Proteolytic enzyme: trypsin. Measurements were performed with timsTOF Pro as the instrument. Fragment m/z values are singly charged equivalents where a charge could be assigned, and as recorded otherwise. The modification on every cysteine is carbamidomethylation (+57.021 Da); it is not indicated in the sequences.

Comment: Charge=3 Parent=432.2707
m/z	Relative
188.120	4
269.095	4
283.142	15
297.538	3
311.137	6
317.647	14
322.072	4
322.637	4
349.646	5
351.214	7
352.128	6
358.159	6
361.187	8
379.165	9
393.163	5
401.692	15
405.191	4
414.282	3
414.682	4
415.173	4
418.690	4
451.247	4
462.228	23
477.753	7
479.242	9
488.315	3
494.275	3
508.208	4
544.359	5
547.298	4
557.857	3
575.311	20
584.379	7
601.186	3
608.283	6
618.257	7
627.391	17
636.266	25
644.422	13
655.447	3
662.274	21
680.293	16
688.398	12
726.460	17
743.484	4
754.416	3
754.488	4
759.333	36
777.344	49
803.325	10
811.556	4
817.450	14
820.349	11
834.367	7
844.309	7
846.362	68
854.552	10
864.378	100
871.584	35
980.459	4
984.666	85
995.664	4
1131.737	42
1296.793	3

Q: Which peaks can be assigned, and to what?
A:
644.422 y5
743.484 y6
871.584 y7
984.666 y8
1131.737 y9
311.137 b2
627.391 y5-17
726.460 y6-17
854.552 y7-17
557.857 y9-17^2
283.142 a2

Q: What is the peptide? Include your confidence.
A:
1. YFLKVTIVRR	0.99

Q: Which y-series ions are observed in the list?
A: y5, y6, y7, y8 and y9.

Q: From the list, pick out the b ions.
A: b2.